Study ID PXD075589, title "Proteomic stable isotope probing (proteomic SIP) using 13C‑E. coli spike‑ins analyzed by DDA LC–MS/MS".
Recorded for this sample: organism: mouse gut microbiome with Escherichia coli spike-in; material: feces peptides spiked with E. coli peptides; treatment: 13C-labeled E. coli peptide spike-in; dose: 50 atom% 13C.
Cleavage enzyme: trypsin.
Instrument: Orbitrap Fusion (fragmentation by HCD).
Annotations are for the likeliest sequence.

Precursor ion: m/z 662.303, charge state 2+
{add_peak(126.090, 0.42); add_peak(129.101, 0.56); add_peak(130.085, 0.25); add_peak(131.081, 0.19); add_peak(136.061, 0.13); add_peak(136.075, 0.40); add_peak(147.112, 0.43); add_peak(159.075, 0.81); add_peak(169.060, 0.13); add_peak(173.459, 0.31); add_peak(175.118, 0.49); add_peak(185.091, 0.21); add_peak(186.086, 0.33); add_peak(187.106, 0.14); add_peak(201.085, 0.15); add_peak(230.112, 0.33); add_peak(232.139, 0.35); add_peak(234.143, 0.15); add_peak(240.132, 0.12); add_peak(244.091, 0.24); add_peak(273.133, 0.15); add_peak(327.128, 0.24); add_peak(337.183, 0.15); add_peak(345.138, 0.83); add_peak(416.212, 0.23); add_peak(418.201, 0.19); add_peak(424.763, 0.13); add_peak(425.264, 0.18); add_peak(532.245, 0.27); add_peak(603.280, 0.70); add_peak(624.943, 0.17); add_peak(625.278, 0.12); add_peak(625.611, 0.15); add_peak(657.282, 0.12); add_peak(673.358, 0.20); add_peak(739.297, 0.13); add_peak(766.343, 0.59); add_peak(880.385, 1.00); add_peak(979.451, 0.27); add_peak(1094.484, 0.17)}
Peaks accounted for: {"y1": 175.118, "y2": 232.139, "y4": 418.201, "y5": 532.245, "y6": 603.280, "y7": 766.343, "y8": 880.385, "y9": 979.451, "y10": 1094.484, "b2": 159.075, "b3": 230.112, "b4": 345.138, "b4-H2O": 327.128, "a2": 131.081, "internal AN": 186.086, "internal GAD": 244.091, "Imm-Y": 136.075}
Interpretation: TGADVNYANGEGR (firm, 99%)
Chemical formula: C53H82N18O22 | Monoisotopic mass: 1322.5851 Da | Explained intensity: 61% | Backbone bonds with an ion: 10 of 12 | Measured neutral mass: 1322.591 Da | Order taken from the database: T1-G2, G10-E11